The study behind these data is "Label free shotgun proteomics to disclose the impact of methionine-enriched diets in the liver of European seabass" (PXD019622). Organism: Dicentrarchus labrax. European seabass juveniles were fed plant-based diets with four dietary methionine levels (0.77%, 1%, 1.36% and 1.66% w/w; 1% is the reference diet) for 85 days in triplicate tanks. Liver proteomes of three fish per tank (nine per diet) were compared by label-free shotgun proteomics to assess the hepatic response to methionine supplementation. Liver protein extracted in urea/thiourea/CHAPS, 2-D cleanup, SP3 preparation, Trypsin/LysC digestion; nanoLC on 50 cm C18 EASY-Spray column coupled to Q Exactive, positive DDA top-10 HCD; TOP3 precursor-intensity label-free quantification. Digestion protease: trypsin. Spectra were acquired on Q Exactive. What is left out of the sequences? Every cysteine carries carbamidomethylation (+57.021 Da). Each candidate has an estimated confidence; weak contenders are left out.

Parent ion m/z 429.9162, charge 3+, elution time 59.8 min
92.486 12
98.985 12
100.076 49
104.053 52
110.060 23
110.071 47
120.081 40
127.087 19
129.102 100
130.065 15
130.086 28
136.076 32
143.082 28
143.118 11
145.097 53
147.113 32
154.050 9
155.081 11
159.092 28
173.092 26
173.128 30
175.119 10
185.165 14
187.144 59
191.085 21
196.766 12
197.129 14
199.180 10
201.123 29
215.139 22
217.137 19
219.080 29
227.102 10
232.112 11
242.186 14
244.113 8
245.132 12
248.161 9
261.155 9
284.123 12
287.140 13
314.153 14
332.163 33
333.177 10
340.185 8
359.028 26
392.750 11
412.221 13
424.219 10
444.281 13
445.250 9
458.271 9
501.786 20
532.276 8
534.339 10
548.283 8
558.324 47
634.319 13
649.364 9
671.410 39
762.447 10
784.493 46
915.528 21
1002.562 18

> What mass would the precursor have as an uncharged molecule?
Neutral mass = 3 × (m/z − 1.00728) = 1286.727 Da.

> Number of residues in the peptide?
12 residues.

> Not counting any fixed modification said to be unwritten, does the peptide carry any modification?
Modifications to report: none.

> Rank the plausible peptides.
ATLSMLLKPGEK [high, 99%]

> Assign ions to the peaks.
129.102 = y1-H2O; 145.097 = a2; 104.053 = immonium M; 558.324 = y5; 784.493 = y7; 671.410 = y6; 332.163 = internal LSM; 147.113 = y1; 130.086 = y1-NH3; 173.092 = b2; 915.528 = y8; 501.786 = y9^2; 1002.562 = y9; 314.153 = internal LSM-H2O; 412.221 = y4-H2O; 284.123 = internal PGE; 155.081 = b2-H2O; 392.750 = y7^2; 333.177 = y3; 445.250 = internal LSML; 458.271 = y8^2

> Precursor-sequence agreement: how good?
Against the calculated m/z of 429.9162, the error is 0.0 ppm.

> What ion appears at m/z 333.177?
The peak at m/z 333.177 comes from y3, that is, the last 3 residues (GEK), charge 1+.